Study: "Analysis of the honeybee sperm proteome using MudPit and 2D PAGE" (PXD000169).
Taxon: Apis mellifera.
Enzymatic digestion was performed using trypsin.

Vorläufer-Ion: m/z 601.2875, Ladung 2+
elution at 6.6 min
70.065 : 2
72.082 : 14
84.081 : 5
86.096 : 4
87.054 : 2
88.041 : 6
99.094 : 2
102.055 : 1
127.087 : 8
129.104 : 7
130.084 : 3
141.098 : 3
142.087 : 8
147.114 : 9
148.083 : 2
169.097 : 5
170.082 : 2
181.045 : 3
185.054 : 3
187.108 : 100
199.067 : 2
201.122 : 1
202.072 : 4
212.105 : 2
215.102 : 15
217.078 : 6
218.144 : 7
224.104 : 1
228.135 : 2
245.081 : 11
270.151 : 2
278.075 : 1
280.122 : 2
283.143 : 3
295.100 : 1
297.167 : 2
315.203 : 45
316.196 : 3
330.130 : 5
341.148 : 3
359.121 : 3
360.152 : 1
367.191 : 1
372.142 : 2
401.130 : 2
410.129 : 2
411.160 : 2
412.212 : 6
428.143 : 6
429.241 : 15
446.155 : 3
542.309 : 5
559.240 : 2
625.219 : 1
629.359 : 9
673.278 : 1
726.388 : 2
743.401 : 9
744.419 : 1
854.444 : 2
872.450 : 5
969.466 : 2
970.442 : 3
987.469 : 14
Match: DVDENSINPAK
ID confidence: 0.99
Chemical formula: C49H80N14O21 | Monoisotopic mass: 1200.5622 Da | Intensity explained: 82% | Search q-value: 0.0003 | Species: Apis mellifera | Measured neutral mass: 1200.560 Da | Order not shown by the fragments: D1-V2
Annotated peaks:
70.065 : 2 = imm. P
72.082 : 14 = imm. V
84.081 : 5 = imm. K-17
86.096 : 4 = imm. L/I
87.054 : 2 = imm. N
88.041 : 6 = a1
99.094 : 2 = n/a
102.055 : 1 = imm. E
127.087 : 8 = n/a
129.104 : 7 = y1-18
130.084 : 3 = y1-17
141.098 : 3 = internal-PA-28
142.087 : 8 = n/a
147.114 : 9 = y1
148.083 : 2 = n/a
169.097 : 5 = internal-PA
170.082 : 2 = n/a
181.045 : 3 = n/a
185.054 : 3 = n/a
187.108 : 100 = a2
199.067 : 2 = n/a
201.122 : 1 = y2-17
202.072 : 4 = n/a
212.105 : 2 = internal-NP
215.102 : 15 = b2
217.078 : 6 = internal-DE-28
218.144 : 7 = y2
224.104 : 1 = n/a
228.135 : 2 = internal-IN
245.081 : 11 = internal-DE
270.151 : 2 = n/a
278.075 : 1 = n/a
280.122 : 2 = n/a
283.143 : 3 = internal-NPA
295.100 : 1 = n/a
297.167 : 2 = n/a
315.203 : 45 = y3
316.196 : 3 = n/a
330.130 : 5 = b3
341.148 : 3 = n/a
359.121 : 3 = internal-DEN
360.152 : 1 = n/a
367.191 : 1 = n/a
372.142 : 2 = n/a
401.130 : 2 = n/a
410.129 : 2 = n/a
411.160 : 2 = n/a
412.212 : 6 = y4-17
428.143 : 6 = n/a
429.241 : 15 = y4
446.155 : 3 = internal-DENS
542.309 : 5 = y5
559.240 : 2 = n/a
625.219 : 1 = n/a
629.359 : 9 = y6
673.278 : 1 = n/a
726.388 : 2 = y7-17
743.401 : 9 = y7
744.419 : 1 = n/a
854.444 : 2 = y8-18
872.450 : 5 = y8
969.466 : 2 = y9-18
970.442 : 3 = y9-17
987.469 : 14 = y9